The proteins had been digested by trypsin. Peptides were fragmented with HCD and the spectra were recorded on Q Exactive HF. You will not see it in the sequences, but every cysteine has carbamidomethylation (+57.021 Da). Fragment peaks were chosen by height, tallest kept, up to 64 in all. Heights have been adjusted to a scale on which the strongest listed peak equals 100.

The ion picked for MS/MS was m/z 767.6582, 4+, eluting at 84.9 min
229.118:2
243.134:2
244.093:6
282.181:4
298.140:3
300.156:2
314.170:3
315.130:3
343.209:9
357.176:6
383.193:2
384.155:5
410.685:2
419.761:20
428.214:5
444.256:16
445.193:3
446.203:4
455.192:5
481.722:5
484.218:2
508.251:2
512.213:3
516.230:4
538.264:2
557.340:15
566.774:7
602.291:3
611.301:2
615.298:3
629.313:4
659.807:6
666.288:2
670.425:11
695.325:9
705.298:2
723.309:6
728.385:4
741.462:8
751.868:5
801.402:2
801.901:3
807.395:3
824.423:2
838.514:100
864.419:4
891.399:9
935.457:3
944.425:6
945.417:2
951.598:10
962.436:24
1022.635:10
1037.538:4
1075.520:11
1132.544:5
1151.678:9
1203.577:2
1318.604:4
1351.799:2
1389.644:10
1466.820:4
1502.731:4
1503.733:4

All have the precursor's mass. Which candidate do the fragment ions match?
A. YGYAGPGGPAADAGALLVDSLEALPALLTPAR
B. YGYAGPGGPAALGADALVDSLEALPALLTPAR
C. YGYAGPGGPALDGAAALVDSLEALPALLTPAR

Chosen: B (YGYAGPGGPAALGADALVDSLEALPALLTPAR). Ion types: b and y; matched: 21 for A, 25 for B and 21 for C.

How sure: 99%
Fragment matches: int. LE at 243.13, int. GAD at 244.09, int. ALP at 282.18, int. DAL at 300.16, int. LEA at 314.17, int. GADA at 315.13, y3 at 343.21, int. LGAD at 357.18, b3 at 384.16, y8++ at 419.76, y4 at 444.26, int. DSLE at 445.19, b4 at 455.19, a5 at 484.22, b5 at 512.21, y5 at 557.34, b7 at 666.29, y6 at 670.43, b8-H2O at 705.30, b8 at 723.31, y7 at 741.46, y8 at 838.51, b10 at 891.40, b11-H2O at 944.43, y9 at 951.60, b11 at 962.44, y10 at 1022.64, b12 at 1075.52, b13 at 1132.54, y11 at 1151.68, b14 at 1203.58, b15 at 1318.60, y13 at 1351.80, b16 at 1389.64, y14 at 1466.82, b17 at 1502.73, b17 isotope at 1503.73